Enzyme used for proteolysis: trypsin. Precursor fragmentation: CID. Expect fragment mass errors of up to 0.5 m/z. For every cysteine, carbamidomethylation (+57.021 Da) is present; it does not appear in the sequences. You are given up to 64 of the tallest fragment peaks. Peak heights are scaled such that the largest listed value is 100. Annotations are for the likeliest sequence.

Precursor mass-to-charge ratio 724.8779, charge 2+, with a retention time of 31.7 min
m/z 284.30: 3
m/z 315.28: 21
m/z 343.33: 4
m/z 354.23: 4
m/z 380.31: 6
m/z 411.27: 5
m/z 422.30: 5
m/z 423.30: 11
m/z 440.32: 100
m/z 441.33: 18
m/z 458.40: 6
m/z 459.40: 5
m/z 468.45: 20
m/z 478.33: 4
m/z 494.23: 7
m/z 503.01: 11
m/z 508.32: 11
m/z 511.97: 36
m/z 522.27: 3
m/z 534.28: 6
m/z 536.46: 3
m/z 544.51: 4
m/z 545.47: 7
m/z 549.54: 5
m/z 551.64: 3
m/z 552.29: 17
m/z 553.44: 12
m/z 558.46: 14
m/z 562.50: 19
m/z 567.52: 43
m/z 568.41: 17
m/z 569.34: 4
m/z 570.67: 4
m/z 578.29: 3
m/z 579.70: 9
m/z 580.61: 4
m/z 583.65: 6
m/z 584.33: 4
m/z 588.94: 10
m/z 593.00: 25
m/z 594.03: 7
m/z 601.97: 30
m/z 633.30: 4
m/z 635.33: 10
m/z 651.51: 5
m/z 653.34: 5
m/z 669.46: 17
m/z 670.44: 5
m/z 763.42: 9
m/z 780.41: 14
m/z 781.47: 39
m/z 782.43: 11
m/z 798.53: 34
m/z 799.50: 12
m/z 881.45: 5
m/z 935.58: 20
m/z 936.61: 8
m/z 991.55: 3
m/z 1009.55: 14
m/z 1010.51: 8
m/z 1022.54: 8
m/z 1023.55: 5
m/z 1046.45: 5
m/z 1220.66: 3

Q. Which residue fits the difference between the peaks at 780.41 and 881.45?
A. That is a gap of 101.04, so it matches threonine (T) (residue mass 101.05).

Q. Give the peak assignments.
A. 440.32 = y4 | 781.47 = y7-NH3 | 511.97 = y9++ | 798.53 = y7 | 601.97 = y11-H2O++ | 935.58 = y8 | 468.45 = y8++ | 562.50 = y10++ | 441.33 = y4 13C | 568.41 = y5 | 669.46 = y6 | 780.41 = b7 | 1009.55 = b9 | 799.50 = y7 13C | 503.01 = y9-H2O++ | 782.43 = y7-NH3 13C | 423.30 = y4-NH3 | 936.61 = y8 13C | 1022.54 = y9 | 1010.51 = b9 13C | 881.45 = b8 | 422.30 = y4-H2O | 1023.55 = y9 13C | 670.44 = y6 13C | 569.34 = y5 13C | 633.30 = b6-H2O | 343.33 = y3 | 1220.66 = y11 | 991.55 = b9-H2O

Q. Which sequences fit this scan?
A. LDPTSHETKPPAR
Chance of being right: 99%
Other contenders: none

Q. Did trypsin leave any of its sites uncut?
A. Zero missed sites.